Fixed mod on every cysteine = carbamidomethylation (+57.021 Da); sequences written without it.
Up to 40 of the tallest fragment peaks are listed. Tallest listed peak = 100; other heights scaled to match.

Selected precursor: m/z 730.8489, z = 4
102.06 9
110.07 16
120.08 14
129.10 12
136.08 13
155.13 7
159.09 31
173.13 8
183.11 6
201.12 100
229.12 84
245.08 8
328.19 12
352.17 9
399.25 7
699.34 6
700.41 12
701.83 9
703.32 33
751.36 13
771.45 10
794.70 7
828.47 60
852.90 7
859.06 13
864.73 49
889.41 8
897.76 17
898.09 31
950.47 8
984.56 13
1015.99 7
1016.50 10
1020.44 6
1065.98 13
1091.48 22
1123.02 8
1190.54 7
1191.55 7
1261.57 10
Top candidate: DLVPNHLSYYLYNHVAMWPEQSDK picked at isotope +1
Confidence: probable
Also possible: nothing close
Calculated mass: 2918.3698 Da
Organism: Homo sapiens
Measured neutral mass: 2919.366 Da (M+1 peak)
Order not shown by the fragments: D1-L2, P4-L7, S8-H14, P19-K24
Fragment ions: a2 at 201.12, b2 at 229.12, y21^3+ at 864.73, y6 at 703.32, y22^3+ iso1 at 898.09, imm W at 159.09, y9 at 1091.48, y22^3+ at 897.76, imm H at 110.07, imm Y at 136.08, y17^2+ at 1065.98, y1-H2O at 129.10, b3 at 328.19, b17^2+ iso1 at 1016.50, y6^2+ at 352.17, imm E at 102.06, y7 at 889.41, b16^2+ at 950.47, y10 iso1 at 1191.55, b17^2+ at 1015.99, y10 at 1190.54, y8 at 1020.44

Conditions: This sample is of Homo sapiens origin. Sample details: material: cells; strain: 143B.TK- and its rho0 derivative (mixed); method: SILAC labelling, Q Exactive; silac mix: rho0 cells versus parental 143B.TK- cells; fraction: pH 5. The digest was prepared with trypsin. Fragment ions were generated by HCD.